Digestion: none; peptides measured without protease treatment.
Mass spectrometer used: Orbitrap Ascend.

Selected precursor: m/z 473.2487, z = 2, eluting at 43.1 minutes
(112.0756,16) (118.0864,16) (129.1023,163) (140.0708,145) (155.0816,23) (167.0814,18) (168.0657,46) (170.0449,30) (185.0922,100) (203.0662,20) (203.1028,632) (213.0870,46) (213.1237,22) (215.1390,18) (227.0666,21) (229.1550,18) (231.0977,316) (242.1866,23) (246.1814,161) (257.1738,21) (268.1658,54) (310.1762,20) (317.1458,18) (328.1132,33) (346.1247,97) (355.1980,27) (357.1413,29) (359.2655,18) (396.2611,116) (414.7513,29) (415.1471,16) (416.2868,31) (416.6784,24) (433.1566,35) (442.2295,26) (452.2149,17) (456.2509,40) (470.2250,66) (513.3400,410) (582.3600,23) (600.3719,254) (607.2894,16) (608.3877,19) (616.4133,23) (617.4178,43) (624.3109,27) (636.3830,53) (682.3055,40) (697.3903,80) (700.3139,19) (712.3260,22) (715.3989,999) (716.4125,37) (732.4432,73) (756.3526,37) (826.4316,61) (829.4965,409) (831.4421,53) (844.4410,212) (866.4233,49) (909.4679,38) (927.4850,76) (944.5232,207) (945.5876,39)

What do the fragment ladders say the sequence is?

The uncharged mass of the precursor at m/z 473.2487 (2+) is 944.483 Da.

The y series goes from the C-terminus, and its starting value is water plus a proton (19.018):
y1 118.0864: +99.0686 = V
y2 246.1814: +128.0950 = K
y3 359.2655: +113.0841 = L/I
y4 416.2868: +57.0213 = G
y5 513.3400: +97.0532 = P
y6 600.3719: +87.0319 = S
y7 715.3989: +115.0270 = D
y8 844.4410: +129.0421 = E
From: last y ion; to: whole peptide (MH+); difference: 101.05 = T

b ladder, read from the N-terminal end, beginning with a proton (1.007):
b2 231.0977: +230.0904 = a gap (could be E + T, or M + V, in either order)
b3 346.1247: +115.0270 = D
b4 433.1566: +87.0319 = S
b? 700.3139: +267.1573 = unidentified residues
From the last b ion to the whole peptide (MH+, less water): 227.17 = a gap (could be K + V, in either order)

Peptide: TEDSPGLKV | calculated mass: 944.481 Da. The ladders do not distinguish L from I.

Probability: 99%
Peak labels:
  118.0864 y1
  155.0816 PG internal
  167.0814 SP-H2O internal
  185.0922 SP internal
  203.0662 DS internal
  203.1028 a2
  213.0870 b2-H2O
  229.1550 y2-NH3
  231.0977 b2
  242.1866 LK internal
  246.1814 y2
  257.1738 y5 2+
  268.1658 PGL internal
  328.1132 b3-H2O
  346.1247 b3
  355.1980 SPGL internal
  357.1413 DSPG internal
  359.2655 y3
  396.2611 PGLK internal
  415.1471 b4-H2O
  416.2868 y4
  433.1566 b4
  513.3400 y5
  582.3600 y6-H2O
  600.3719 y6
  682.3055 b7-H2O
  697.3903 y7-H2O
  700.3139 b7
  715.3989 y7
  826.4316 y8-H2O
  844.4410 y8